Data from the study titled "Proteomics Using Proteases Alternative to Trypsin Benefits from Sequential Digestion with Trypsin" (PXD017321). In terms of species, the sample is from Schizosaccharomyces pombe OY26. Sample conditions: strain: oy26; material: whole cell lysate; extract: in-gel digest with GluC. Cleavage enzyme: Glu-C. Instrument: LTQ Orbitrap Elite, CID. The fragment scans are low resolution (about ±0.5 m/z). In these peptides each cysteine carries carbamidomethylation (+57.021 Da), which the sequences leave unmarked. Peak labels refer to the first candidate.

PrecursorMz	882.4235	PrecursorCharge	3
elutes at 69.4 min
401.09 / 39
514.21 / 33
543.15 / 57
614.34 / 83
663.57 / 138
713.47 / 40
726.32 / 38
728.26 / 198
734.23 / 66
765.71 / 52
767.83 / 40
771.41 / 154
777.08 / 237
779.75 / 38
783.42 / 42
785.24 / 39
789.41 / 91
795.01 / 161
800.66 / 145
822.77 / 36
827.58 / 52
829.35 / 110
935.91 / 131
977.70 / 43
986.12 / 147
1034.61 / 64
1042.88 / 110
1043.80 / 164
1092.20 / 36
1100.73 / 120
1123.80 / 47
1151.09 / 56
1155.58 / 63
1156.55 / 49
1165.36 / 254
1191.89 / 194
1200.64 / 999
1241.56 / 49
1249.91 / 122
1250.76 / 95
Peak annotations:
  401.09 b4
  514.21 b5 +L
  1155.58 b11
  663.57 b13^2 +AV
  771.41 b15^2 +ES
  829.35 b16^2 +D
  935.91 b18^2 +VN
  986.12 b19^2 +T
  1042.88 b20^2 +N
  777.08 b22^3 +NE
  800.66 b23^3 +A
  1249.91 b24^2 +V
  1156.55 b11 isotope
ID: PSTDLKKQADAAVESDVNTNNEAVE - 99%
Calculated monoisotopic mass: 2644.2464 Da | Precursor mass error: +0.9 ppm | Matched intensity: 32% | Backbone bonds with an ion: 12 of 24 | Measured neutral mass: 2644.249 Da